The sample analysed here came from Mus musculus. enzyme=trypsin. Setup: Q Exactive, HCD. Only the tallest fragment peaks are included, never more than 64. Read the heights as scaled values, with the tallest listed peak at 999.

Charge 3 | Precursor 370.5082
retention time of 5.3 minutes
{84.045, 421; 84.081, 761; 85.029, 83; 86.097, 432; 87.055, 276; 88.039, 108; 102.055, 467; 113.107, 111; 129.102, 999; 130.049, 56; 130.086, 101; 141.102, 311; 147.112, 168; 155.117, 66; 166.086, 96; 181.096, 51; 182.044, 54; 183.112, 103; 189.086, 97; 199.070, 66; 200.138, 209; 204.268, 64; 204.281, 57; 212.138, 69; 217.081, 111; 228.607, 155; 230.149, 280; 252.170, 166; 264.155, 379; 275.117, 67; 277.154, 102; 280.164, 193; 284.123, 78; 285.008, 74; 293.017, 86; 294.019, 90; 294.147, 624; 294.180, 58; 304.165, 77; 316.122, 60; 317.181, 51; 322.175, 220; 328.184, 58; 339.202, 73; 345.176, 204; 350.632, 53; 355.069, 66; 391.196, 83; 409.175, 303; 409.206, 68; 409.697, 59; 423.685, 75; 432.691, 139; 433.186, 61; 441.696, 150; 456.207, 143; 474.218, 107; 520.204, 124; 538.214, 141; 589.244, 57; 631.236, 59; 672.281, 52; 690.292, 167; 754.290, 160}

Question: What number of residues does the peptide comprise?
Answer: It has 9 residues.

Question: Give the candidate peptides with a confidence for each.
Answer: NLKSEEDM[Oxidation]K (high, 99%)

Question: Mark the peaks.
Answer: 84.045 (imm. E-H2O) | 84.081 (imm. K-NH3) | 86.097 (imm. L/I) | 87.055 (a1) | 88.039 (imm. D) | 102.055 (imm. E) | 129.102 (y1-H2O) | 130.086 (y1-NH3) | 147.112 (y1) | 200.138 (a2) | 230.149 (y2-CH4SO) | 294.147 (y2) | 339.202 (b3-NH3) | 345.176 (y3-CH4SO) | 409.175 (y3) | 409.697 (y7-CH4SO++) | 432.691 (y7-H2O++) | 433.186 (y7-NH3++) | 441.696 (y7++) | 474.218 (y4-CH4SO) | 520.204 (y4-H2O) | 538.214 (y4) | 690.292 (y6-CH4SO) | 754.290 (y6)

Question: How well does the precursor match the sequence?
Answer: The m/z should be 370.5096 in theory, so the error is -3.8 ppm.